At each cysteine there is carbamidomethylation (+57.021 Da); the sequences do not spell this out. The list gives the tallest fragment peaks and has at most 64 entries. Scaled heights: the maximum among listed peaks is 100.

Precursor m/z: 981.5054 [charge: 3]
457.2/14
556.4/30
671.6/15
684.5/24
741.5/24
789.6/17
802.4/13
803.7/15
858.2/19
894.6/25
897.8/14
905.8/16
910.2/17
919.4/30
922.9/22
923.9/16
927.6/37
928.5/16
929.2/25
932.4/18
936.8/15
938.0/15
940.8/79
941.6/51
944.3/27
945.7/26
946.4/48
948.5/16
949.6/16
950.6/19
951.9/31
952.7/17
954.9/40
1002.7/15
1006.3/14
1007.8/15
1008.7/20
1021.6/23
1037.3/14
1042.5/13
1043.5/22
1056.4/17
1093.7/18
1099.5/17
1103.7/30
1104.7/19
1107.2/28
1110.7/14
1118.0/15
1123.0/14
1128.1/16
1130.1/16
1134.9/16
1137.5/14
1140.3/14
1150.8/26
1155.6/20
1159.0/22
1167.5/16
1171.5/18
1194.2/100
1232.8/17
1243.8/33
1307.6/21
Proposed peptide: [Formyl]-TQAQVSSPIVTENKYIEVGEGPAALQGK
Posterior probability: 35%
Close rivals: none
Observed mass: 2941.494 Da
Annotation: 1194.2 = y23++, 940.8 = b9, 927.6 = y10, 1243.8 = y24++, 556.4 = b5, 1107.2 = y21++, 1150.8 = y22++, 894.6 = b16++, 684.5 = y7, 741.5 = y8, 1021.6 = b10-H2O, 1008.7 = b18++ or y11-H2O, 1155.6 = y12, 928.5 = y10 M+1, 1130.1 = b21++, 457.2 = b4, 1037.3 = b19++

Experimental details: The study covers Mus musculus and Rattus norvegicus. Sample details: material: brain membrane fraction; treatment: affinity purification with anti-RTN4R; method: Orbitrap Elite, CID top10. Cleaved with trypsin. Fragments were measured at unit resolution, so match them within 0.5 m/z.